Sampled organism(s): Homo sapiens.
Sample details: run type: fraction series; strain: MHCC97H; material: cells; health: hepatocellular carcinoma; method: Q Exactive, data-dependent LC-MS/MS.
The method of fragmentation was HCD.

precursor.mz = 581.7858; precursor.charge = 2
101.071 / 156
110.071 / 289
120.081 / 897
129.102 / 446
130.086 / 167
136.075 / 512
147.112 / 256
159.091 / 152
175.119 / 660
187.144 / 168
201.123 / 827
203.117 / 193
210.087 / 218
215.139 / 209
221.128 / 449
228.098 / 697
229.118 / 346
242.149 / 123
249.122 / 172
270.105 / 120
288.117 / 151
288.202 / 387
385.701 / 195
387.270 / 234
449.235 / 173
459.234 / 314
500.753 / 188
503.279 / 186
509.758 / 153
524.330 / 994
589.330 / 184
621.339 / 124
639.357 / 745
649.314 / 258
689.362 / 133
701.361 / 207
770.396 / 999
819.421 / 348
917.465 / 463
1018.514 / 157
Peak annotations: 175.119 -> y1 +R; 288.202 -> y2 +L; 387.270 -> y3 +V; 524.330 -> y4 +H; 639.357 -> y5 +D; 770.396 -> y6 +M; 385.701 -> y6 2+; 917.465 -> y7 +F; 459.234 -> y7 2+; 1018.514 -> y8 +T; 509.758 -> y8 2+; 500.753 -> y8-H2O 2+; 228.098 -> b3-H2O; 221.128 -> internal TF-CO; 249.122 -> internal TF; 110.071 -> imm(H); 120.081 -> imm(F)
Peptide: GSTFMDHVLR
P(correct): 99%
Modifications: none | Formula: C50H79N15O15S | Matched intensity: 59% | Protein match: ATP-citrate synthase (ACLY, P53396) | Precursor neutral mass: 1161.557 Da | Order not shown by the fragments: G1-S2